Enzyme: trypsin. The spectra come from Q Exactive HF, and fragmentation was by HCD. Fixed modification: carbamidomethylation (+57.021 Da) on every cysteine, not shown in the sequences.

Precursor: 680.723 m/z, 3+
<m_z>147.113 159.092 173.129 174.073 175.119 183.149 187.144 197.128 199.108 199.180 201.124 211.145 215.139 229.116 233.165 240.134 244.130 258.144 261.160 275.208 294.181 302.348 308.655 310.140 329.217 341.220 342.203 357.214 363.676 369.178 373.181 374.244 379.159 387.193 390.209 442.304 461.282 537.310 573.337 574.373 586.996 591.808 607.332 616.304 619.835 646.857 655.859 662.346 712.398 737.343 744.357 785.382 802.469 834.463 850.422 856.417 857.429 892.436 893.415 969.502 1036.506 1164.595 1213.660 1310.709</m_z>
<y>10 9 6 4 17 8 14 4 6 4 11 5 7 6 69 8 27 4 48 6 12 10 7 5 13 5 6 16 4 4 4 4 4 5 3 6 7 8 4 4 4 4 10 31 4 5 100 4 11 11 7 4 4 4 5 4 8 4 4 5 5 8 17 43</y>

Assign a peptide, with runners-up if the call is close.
{"FLLSGVLPPDQAIDIWKK": "very strong"}

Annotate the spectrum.
655.859 [y11++], 233.165 [a2], 261.160 [b2], 1310.709 [y11], 244.130 [int(SGV)], 1213.660 [y10], 357.214 [int(LSGV)], 712.398 [y12++], 201.124 [int(LS)], 147.113 [y1], 607.332 [y10++], 159.092 [W immonium], 240.134 [int(LSG-H2O)], 183.149 [int(LP-CO)], 461.282 [b4], 229.116 [int(ID)], 173.129 [int(LS-CO)], 275.208 [y2], 342.203 [int(IDI)], 646.857 [y11-H2O++], 211.145 [int(LP)], 310.140 [int(PPD)], 258.144 [int(LSG)], 574.373 [y4], 374.244 [b3]